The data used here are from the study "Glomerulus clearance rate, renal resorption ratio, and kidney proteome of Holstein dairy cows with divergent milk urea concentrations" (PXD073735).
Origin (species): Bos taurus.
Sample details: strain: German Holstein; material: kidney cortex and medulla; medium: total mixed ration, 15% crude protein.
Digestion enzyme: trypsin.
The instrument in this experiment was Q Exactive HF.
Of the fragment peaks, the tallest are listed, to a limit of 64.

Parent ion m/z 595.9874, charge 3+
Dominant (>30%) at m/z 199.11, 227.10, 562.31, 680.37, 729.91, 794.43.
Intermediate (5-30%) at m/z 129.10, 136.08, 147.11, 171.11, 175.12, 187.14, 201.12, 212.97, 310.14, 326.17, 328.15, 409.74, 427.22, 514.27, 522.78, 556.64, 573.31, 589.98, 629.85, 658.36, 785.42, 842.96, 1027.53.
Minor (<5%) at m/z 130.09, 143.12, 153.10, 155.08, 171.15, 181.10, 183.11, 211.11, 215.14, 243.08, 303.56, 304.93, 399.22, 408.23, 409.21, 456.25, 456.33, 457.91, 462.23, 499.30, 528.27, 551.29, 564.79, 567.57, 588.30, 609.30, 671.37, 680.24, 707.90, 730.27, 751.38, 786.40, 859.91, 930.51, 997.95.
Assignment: TPEVTLTPERYPVQR
Confidence: secure
Modifications: none
Molecular formula: C79H128N22O25
Precursor error: -1.0 ppm
Intensity explained: 86%
Bonds covered: 10 of 14
From protein: D-2-hydroxyglutarate dehydrogenase, mitochondrial (D2HGDH, Q1JPD3)
Residues: 65-79
Organism: Bos taurus
Order taken from the database: P8-E9, R10-Y11, P12-Q14
Assigned peaks:
175.12,y1
499.30,y4
409.74,y6^2+
522.78,y8^2+
573.31,y9^2+
629.85,y10^2+
680.37,y11^2+
729.91,y12^2+
794.43,y13^2+
842.96,y14^2+
562.31,y14^3+
199.11,b2
328.15,b3
427.22,b4
528.27,b5
1027.53,y8-17
514.27,y8-17^2+
564.79,y9-17^2+
671.37,y11-18^2+
785.42,y13-18^2+
181.10,b2-18
310.14,b3-18
409.21,b4-18
171.11,a2
399.22,a4
589.98,p-18^3+
183.11,int(VT-18)
187.14,int(TL-28)
201.12,int(VT)
215.14,int(TL)
227.10,int(PE)
326.17,int(PEV)
136.08,imm(Y)